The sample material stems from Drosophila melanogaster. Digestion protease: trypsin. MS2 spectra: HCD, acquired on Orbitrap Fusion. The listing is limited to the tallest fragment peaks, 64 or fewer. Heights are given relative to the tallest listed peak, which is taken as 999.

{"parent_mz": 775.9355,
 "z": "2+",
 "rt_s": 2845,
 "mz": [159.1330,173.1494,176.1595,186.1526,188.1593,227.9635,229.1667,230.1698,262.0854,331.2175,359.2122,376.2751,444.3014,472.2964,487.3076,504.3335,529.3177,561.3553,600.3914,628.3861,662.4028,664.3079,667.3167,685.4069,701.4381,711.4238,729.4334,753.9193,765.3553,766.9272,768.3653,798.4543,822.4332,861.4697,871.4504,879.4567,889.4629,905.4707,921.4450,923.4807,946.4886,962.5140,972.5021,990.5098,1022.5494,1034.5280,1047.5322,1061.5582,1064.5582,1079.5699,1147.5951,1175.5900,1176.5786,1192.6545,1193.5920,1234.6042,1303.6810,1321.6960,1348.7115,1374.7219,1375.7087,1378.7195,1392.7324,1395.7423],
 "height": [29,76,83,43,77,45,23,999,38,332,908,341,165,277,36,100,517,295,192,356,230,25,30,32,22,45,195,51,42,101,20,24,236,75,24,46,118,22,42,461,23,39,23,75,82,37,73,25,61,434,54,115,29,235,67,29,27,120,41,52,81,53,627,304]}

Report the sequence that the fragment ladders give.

The precursor has m/z 775.9355 and charge 2+, which gives a neutral mass of 1549.856 Da.

y ladder, starting at 19.018 for water plus a proton, read from the C-terminus:
y1 376.2751: +357.2573 = K(+229.16)
y2 504.3335: +128.0584 = Q
y3 561.3553: +57.0218 = G
y4 662.4028: +101.0475 = T
y5 822.4332: +160.0304 = C(+57.02)
y6 923.4807: +101.0475 = T
y7 1022.5494: +99.0687 = V
y8 1079.5699: +57.0205 = G
y9 1192.6545: +113.0846 = L/I
From the last y ion to the intact peptide (MH+): 358.21 = E with the terminal +229.16

The b series is read from the N-terminus and starts from a proton (1.007):
b1 359.2122: +358.2049 = E with the terminal +229.16
b2 472.2964: +113.0842 = L/I
b3 529.3177: +57.0213 = G
b4 628.3861: +99.0684 = V
b5 729.4334: +101.0473 = T
b6 889.4629: +160.0295 = C(+57.02)
b7 990.5098: +101.0469 = T
b8 1047.5322: +57.0224 = G
b9 1175.5900: +128.0578 = Q
Delta mass, final b ion to full peptide (MH+ minus water): 357.26 = K(+229.16)

The peptide comes out as [+229.1629]-EIGVTC[+57.0215]TGQK[+229.1629], calculated mass 1549.854 Da. Note that the steps do not separate L from I.

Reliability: 0.99
What each peak is: 230.1698 = intact tag, 359.2122 = b1, 529.3177 = b3, 923.4807 = y6, 1079.5699 = y8, 628.3861 = b4, 376.2751 = y1, 331.2175 = a1, 561.3553 = y3, 472.2964 = b2, 822.4332 = y5, 1192.6545 = y9, 662.4028 = y4, 729.4334 = b5, 600.3914 = a4, 444.3014 = a2, 889.4629 = b6, 1175.5900 = b9, 766.9272 = precursor-H2O 2+, 504.3335 = y2, 1022.5494 = y7, 990.5098 = b7, 861.4697 = a6, 1047.5322 = b8, 1147.5951 = a9, 711.4238 = b5-H2O, 962.5140 = a7, 262.0854 = internal TC[+57.0215], 487.3076 = y2-NH3, 1061.5582 = y8-H2O, 871.4504 = b6-H2O, 972.5021 = b7-H2O, 905.4707 = y6-H2O, 701.4381 = a5